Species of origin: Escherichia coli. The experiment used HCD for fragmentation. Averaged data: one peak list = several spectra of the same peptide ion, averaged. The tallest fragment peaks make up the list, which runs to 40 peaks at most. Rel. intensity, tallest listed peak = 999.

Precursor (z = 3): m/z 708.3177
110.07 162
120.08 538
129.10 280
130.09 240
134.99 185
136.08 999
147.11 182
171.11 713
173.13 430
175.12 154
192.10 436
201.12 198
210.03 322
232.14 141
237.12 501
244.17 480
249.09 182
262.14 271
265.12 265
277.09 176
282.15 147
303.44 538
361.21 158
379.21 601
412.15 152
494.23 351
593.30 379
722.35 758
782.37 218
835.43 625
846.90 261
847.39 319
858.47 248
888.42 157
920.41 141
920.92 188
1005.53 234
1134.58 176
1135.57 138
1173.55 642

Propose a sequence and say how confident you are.
YTM(ox)EGDQFEK(carb)IEVDFGR
Chance of being right: 98%

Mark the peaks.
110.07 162 unknown
120.08 538 imm F
129.10 280 unknown
130.09 240 unknown
134.99 185 unknown
136.08 999 imm Y
147.11 182 unknown
171.11 713 unknown
173.13 430 unknown
175.12 154 y1
192.10 436 unknown
201.12 198 unknown
210.03 322 unknown
232.14 141 y2
237.12 501 a2
244.17 480 unknown
249.09 182 int TM(ox)
262.14 271 unknown
265.12 265 b2
277.09 176 int M(ox)E
282.15 147 unknown
303.44 538 unknown
361.21 158 unknown
379.21 601 y3
412.15 152 b3
494.23 351 y4
593.30 379 y5
722.35 758 y6
782.37 218 unknown
835.43 625 y7
846.90 261 unknown
847.39 319 y14-18(2+)
858.47 248 unknown
888.42 157 unknown
920.41 141 unknown
920.92 188 y15-18(2+)
1005.53 234 unknown
1134.58 176 unknown
1135.57 138 y9
1173.55 642 unknown

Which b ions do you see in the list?
b2 and b3.